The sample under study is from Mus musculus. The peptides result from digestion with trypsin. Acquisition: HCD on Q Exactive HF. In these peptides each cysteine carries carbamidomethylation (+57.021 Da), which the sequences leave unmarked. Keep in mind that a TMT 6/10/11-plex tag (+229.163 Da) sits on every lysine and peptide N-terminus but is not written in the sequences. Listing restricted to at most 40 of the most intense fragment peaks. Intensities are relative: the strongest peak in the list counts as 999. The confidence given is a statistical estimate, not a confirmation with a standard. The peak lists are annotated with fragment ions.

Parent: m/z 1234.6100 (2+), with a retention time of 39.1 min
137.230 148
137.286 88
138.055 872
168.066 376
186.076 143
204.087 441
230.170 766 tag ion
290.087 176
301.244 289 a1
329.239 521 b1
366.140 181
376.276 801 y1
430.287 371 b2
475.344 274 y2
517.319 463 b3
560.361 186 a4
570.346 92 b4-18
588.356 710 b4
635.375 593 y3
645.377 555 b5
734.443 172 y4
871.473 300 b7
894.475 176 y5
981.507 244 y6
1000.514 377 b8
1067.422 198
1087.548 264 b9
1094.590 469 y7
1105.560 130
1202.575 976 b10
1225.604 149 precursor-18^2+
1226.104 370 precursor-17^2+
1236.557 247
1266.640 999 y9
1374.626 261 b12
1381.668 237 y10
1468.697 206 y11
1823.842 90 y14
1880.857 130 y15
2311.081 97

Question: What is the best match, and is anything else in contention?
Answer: VTSAGPEESDGDLSCVCVK 0.99

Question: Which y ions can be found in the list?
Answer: y1, y2, y3, y4, y5, y6, y7, y9, y10, y11, y14 and y15.

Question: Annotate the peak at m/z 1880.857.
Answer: The peak at m/z 1880.857 comes from y15, that is, the last 15 residues (GPEESDGDLSCVCVK), charge 1+.

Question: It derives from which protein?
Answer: Platelet factor 4 (Pf4, Q9Z126), residues 30 to 48.